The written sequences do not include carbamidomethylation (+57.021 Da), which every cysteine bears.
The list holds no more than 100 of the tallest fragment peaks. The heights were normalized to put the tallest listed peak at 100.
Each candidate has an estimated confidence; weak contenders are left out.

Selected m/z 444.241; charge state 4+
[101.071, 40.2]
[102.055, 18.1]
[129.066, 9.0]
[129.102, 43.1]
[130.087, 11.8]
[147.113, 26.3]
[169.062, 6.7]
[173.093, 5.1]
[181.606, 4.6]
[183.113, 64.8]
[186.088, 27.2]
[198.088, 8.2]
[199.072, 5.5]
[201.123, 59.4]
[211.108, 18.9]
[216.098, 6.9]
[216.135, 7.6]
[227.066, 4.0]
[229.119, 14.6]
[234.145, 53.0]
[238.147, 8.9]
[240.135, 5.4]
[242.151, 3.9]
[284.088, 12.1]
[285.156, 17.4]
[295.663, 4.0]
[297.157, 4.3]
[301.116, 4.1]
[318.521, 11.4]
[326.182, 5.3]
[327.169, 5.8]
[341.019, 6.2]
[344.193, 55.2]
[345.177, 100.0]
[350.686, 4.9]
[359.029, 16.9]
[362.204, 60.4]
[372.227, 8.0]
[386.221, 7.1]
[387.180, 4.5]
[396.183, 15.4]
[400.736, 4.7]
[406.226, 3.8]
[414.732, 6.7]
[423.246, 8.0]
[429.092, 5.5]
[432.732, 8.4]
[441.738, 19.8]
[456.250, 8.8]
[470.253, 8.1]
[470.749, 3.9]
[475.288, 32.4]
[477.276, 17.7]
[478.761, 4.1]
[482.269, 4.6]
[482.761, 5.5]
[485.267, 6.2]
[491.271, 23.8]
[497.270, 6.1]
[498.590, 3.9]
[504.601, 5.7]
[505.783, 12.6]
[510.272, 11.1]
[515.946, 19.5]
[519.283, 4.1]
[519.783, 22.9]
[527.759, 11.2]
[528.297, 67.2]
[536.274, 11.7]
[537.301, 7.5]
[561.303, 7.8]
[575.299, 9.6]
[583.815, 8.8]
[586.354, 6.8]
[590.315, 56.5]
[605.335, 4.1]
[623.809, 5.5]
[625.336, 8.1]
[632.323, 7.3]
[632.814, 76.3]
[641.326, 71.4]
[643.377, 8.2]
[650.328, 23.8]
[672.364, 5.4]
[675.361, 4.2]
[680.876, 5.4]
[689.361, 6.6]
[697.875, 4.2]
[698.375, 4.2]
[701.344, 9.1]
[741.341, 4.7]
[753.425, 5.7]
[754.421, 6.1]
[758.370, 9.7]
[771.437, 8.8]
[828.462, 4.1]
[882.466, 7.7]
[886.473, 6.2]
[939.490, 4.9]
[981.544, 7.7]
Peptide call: EVGQKTKEVGQDIQSK
Match probability: 0.99
PTMs: none
Formula: C74H128N22O28
Matched intensity: 62%
Observed mass: 1772.935 Da
Stretches of unproven order: E1-V2, G3-Q4, K5-K7, E8-Q11
Peak labels:
147.11 y1+
234.15 y2+
362.20 y3+
181.61 y3++
475.29 y4+
238.15 y4++
590.32 y5+
295.66 y5++
680.88 y12++
515.95 y14+++
229.12 b2+
771.44 b7+
386.22 b7++
650.33 b12++
129.10 y1-H2O+
130.09 y1-NH3+
216.14 y2-H2O+
344.19 y3-H2O+
345.18 y3-NH3+
173.09 y3-NH3++
701.34 y6-NH3+
350.69 y6-H2O++
758.37 y7-NH3+
672.36 y12-NH3++
211.11 b2-H2O+
625.34 b6-H2O+
753.43 b7-H2O+
882.47 b8-H2O+
441.74 b8-H2O++
981.54 b9-H2O+
491.27 b9-H2O++
519.78 b10-H2O++
583.82 b11-H2O++
641.33 b12-H2O++
697.88 b13-H2O++
102.06 a1+
201.12 a2+
186.09 internal GQ
198.09 internal QS-H2O
216.10 internal QS
242.15 internal IQ
285.16 internal VGQ
301.12 internal GQD
101.07 imm Q
698.38 b13-H2O++ isotope

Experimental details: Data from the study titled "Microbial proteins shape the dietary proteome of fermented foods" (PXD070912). Bead-beating lysis in 5% SDS, S-Trap digestion with trypsin, 1 µg peptides on 75 cm PepMap C18 nanoLC, 140 min gradient, Orbitrap Exploris 480 DDA top-15. Conditions of this sample: material: tempeh; extract: SDS lysate, S-Trap tryptic peptides. Protein digestion was performed with trypsin. The measurements used Orbitrap Exploris 480 as the mass spectrometer and HCD for fragmentation.